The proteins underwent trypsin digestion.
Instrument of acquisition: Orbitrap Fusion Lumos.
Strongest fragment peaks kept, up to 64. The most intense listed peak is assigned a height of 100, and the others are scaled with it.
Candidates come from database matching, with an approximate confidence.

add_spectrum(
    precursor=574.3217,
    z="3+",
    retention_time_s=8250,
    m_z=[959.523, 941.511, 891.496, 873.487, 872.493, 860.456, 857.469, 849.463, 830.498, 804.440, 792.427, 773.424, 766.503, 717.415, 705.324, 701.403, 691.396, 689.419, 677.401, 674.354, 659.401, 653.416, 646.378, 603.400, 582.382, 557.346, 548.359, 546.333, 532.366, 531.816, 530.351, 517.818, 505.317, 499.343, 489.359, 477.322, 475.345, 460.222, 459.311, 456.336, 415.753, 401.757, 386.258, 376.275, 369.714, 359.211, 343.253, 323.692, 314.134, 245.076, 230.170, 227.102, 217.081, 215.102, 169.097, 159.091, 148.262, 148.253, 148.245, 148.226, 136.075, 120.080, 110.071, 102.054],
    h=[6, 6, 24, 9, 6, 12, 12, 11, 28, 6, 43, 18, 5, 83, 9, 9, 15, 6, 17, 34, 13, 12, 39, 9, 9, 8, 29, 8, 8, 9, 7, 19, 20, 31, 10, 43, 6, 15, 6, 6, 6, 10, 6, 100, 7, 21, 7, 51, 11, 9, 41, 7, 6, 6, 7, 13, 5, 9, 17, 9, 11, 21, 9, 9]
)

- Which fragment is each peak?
  376.275 [y1+] | 505.317 [y2+] | 691.396 [y3+] | 849.463 [y5+] | 359.211 [b1+] | 674.354 [b4+] | 773.424 [b5+] | 872.493 [b6+] | 959.523 [b7+] | 941.511 [b7-H2O+] | 102.054 [imm. E] | 159.091 [imm. W] | 230.170 [intact tag]

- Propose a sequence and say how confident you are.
  (+229.16)-ELSDVVSAWEK(+229.16), probability 0.99
Likely also present: (+229.16)-VGLM(+15.99)AIVDEATK(+229.16)/3 at m/z 574.34, with 386.258 [b2+] | 477.322 [y2+] | 499.343 [b3+] | 548.359 [y3+] | 646.378 [b4+] | 677.401 [y4+] | 717.415 [b5+] | 792.427 [y5+] | 830.498 [b6+] | 891.496 [y6+]